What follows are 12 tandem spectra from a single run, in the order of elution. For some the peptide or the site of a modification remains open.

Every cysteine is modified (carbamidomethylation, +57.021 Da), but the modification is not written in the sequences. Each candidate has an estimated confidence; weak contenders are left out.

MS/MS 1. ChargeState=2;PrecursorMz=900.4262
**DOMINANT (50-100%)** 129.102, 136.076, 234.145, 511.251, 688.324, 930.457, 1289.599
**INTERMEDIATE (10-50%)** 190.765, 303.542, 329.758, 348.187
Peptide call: SSLREDIELMDYNSK
Chance of being right: 90%
Modified residues: none
Cleavages seen: 5 of 14
From protein: Chaperone DnaK (H312_03534, A0A059EWH9)
Protein's organism: Anncaliia algerae
Stretches of unproven order: S1-D6, I7-E8, L9-D11, S14-K15
Assignments: 129.102 -> y1-H2O | 136.076 -> Imm-Y | 234.145 -> y2 | 348.187 -> y3 | 511.251 -> y4 | 688.324 -> b6 | 930.457 -> b8 | 1289.599 -> b11

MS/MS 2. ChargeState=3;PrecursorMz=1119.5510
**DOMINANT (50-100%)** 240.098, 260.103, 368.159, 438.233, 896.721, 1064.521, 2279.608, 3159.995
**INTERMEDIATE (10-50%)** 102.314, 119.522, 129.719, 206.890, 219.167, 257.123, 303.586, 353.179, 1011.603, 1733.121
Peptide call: MQQAQQQAQQQIQQQIQQQIQQQEYQK
Chance of being right: 60%
Assignments: 260.103 -> b2 | 438.233 -> y3 | 1064.521 -> y8

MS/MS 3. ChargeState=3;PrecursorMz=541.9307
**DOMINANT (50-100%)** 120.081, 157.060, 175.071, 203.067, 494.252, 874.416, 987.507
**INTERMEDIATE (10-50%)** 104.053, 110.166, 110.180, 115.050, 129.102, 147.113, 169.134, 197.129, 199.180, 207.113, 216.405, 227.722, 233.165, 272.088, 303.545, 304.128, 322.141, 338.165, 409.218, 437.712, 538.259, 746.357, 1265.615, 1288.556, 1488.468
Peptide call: SDSSFLLGAAHEFSR
Chance of being right: 99%
Modified residues: none
Cleavages seen: 7 of 14
From protein: Nop domain-containing protein (H312_00104, A0A059F638)
Protein's organism: Anncaliia algerae
Stretches of unproven order: S1-D2, S3-L6, G8-A9, F13-R15
Assignments: 120.081 -> Imm-F | 175.071 -> a2 | 203.067 -> b2 | 272.088 -> b3-H2O | 304.128 -> int(SSF-H2O) | 322.141 -> int(SSF) | 338.165 -> y5++ | 409.218 -> y3 | 437.712 -> y8++ | 494.252 -> y9++ | 538.259 -> y4 | 746.357 -> y6 | 874.416 -> y8 | 987.507 -> y9

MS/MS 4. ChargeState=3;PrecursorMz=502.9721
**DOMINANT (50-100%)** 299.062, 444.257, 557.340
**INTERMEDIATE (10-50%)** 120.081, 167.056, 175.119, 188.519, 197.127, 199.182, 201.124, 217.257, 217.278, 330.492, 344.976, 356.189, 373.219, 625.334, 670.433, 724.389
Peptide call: KNDGPIVLILAPTR
Chance of being right: 99%
Modified residues: none
Cleavages seen: 7 of 13
From protein: RNA helicase (H312_01872, A0A059F0M0)
Protein's organism: Anncaliia algerae
Stretches of unproven order: K1-I6, P12-T13
Assignments: 175.119 -> y1 | 356.189 -> y3-NH3 | 373.219 -> y3 | 444.257 -> y4 | 557.340 -> y5 | 625.334 -> b6 | 670.433 -> y6 | 724.389 -> b7

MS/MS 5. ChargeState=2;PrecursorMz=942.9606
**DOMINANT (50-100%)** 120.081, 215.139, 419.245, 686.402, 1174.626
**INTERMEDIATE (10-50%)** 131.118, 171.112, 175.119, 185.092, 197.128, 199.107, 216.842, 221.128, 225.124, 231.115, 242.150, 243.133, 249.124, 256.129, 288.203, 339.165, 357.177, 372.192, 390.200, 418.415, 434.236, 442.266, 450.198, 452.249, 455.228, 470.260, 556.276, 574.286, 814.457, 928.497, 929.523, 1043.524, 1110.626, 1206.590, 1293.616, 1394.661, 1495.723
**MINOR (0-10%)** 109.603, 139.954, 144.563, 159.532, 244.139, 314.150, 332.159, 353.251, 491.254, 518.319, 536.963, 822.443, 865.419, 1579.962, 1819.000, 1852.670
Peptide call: EIFTTSYDNQPAVMIR
Chance of being right: 99%
Modified residues: none
Cleavages seen: 13 of 15
From protein: Chaperone DnaK (H312_03534, A0A059EWH9)
Protein's organism: Anncaliia algerae
Stretches of unproven order: E1-I2, P11-A12
Assignments: 120.081 -> Imm-F | 171.112 -> int(AV) | 175.119 -> y1 | 215.139 -> a2 | 221.128 -> int(FT-CO) | 225.124 -> b2-H2O | 231.115 -> int(VM) | 243.133 -> b2 | 249.124 -> int(FT) | 288.203 -> y2 | 372.192 -> b3-H2O | 390.200 -> b3 | 419.245 -> y3 | 491.254 -> b4 | 518.319 -> y4 | 574.286 -> b5-H2O | 686.402 -> y6 | 814.457 -> y7 | 928.497 -> y8 | 1043.524 -> y9 | 1206.590 -> y10 | 1293.616 -> y11 | 1394.661 -> y12 | 1495.723 -> y13

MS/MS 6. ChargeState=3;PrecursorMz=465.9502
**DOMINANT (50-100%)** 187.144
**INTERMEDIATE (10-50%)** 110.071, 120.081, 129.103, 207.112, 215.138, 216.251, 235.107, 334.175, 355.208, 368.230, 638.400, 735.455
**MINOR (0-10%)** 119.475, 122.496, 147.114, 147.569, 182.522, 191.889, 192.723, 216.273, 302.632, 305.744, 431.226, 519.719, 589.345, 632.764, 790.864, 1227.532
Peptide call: TISFVLPGIIHAK
Chance of being right: 90%
Modified residues: none
Cleavages seen: 5 of 12
From protein: RNA helicase (H312_01872, A0A059F0M0)
Protein's organism: Anncaliia algerae
Stretches of unproven order: T1-I2, S3-L6, G8-I10, H11-A12
Assignments: 110.071 -> Imm-H | 120.081 -> Imm-F | 129.103 -> y1-H2O | 147.114 -> y1 | 187.144 -> a2 | 207.112 -> int(SF-CO) | 215.138 -> b2 | 235.107 -> int(SF) | 334.175 -> int(SFV) | 355.208 -> y3 | 368.230 -> y7++ | 431.226 -> b4-H2O | 589.345 -> int(PGIIHA) | 638.400 -> y6 | 735.455 -> y7

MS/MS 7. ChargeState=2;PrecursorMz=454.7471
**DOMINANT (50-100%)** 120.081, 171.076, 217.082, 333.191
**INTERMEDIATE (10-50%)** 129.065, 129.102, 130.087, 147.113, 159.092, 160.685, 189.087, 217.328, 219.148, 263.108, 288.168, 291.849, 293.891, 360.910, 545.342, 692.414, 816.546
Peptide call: TDFVLWK
Chance of being right: 80%
Assignments: 120.081 -> Imm-F | 129.102 -> y1-H2O | 130.087 -> y1-NH3 | 147.113 -> y1 | 159.092 -> Imm-W | 189.087 -> a2 | 217.082 -> b2 | 333.191 -> y2 | 545.342 -> y4 | 692.414 -> y5

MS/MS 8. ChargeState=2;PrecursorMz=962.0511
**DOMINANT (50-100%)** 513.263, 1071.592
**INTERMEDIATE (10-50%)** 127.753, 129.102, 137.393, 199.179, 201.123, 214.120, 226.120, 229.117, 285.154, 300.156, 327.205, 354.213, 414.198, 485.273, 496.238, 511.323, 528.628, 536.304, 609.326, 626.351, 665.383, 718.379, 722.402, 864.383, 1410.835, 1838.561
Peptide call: DLANVILIPQKPTIMEK
Chance of being right: 90%
Modified residues: none
Cleavages seen: 7 of 16
From protein: Tr-type G domain-containing protein (H312_02492, A0A059EYL3)
Protein's organism: Anncaliia algerae
Stretches of unproven order: D1-L2, P9-K11, P12-K17
Assignments: 129.102 -> y1-H2O | 201.123 -> a2 | 214.120 -> int(NV) | 226.120 -> int(PQ) | 229.117 -> b2 | 285.154 -> int(ANV) | 300.156 -> b3 | 327.205 -> int(NVI) | 354.213 -> int(PQK) | 414.198 -> b4 | 485.273 -> a5 | 496.238 -> b5-NH3 | 513.263 -> b5 | 536.304 -> y9++ | 609.326 -> b6-NH3 | 626.351 -> b6 | 718.379 -> y6 | 722.402 -> b7-NH3 | 1071.592 -> y9 | 1410.835 -> y12

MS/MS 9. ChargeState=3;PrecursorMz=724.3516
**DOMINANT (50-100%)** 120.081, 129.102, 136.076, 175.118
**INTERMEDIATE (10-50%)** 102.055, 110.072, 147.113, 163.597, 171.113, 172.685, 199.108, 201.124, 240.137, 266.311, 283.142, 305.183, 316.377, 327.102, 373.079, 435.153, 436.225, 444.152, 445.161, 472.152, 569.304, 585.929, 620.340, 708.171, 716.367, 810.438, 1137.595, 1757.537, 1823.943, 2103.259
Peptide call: none found

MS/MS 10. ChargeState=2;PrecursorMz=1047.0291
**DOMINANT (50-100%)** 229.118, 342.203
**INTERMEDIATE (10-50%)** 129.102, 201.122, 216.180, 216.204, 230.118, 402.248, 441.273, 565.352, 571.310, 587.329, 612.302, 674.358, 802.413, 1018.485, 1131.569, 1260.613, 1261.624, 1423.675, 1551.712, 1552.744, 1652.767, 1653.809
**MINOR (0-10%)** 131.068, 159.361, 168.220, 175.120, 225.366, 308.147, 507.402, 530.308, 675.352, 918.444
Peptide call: none found

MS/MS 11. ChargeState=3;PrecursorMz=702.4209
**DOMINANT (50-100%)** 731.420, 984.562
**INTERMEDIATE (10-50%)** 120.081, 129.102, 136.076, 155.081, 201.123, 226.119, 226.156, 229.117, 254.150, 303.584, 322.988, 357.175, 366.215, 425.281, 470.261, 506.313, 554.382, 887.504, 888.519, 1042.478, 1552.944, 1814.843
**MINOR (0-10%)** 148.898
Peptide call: DIQIVKPTILPGVPQIFAR
Chance of being right: 90%
Modified residues: none
Cleavages seen: 7 of 18
From protein: AMP-dependent synthetase/ligase domain-containing protein (H312_00230, A0A059F524)
Protein's organism: Anncaliia algerae
Stretches of unproven order: D1-I2, V5-L10, G12-V13, P14-Q15, I16-R19
Assignments: 120.081 -> Imm-F | 155.081 -> int(PG) | 201.123 -> a2 | 226.119 -> int(PQ) | 226.156 -> int(KP) | 229.117 -> b2 | 254.150 -> int(PGV) | 357.175 -> b3 | 366.215 -> y6++ | 470.261 -> b4 | 506.313 -> y4 | 731.420 -> y6 | 887.504 -> y8 | 984.562 -> y9

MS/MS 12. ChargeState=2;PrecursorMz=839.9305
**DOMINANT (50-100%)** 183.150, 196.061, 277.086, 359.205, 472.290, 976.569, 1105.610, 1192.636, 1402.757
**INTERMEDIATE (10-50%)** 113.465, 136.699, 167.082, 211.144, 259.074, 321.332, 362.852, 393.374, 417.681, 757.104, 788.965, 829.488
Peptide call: EM[+15.9949]PLSEFMLLLPSR
Chance of being right: 99%
Modified residues: oxidation on M2
Cleavages seen: 7 of 13
From protein: Ribosomal protein S19 (H312_00826, A0A059F488)
Protein's organism: Anncaliia algerae
Stretches of unproven order: E1-M2, P3-L4, M8-L10, P12-R14
Assignments: 183.150 -> int(PL-CO) | 211.144 -> int(PL) | 259.074 -> b2-H2O | 277.086 -> b2 | 359.205 -> y3 | 472.290 -> y4 | 829.488 -> y7 | 976.569 -> y8 | 1105.610 -> y9 | 1192.636 -> y10 | 1402.757 -> y12

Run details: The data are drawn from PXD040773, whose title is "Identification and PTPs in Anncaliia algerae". Species: Anncaliia algerae. The study sought new polar tube proteins of the microsporidian Anncaliia algerae. Polar tubes were purified from germinated spores, and their proteins were extracted in three ways (total extract, SDS extract, and sequential SDS then DTT extract) and identified by LC-MS/MS. The sample: material: purified polar tubes from germinated spores; extract: sequential extract: 2.5% SDS, then 2.5% SDS with 100 mM DTT. The proteins were cleaved with trypsin. Instrument = Q Exactive HF; fragmentation = HCD.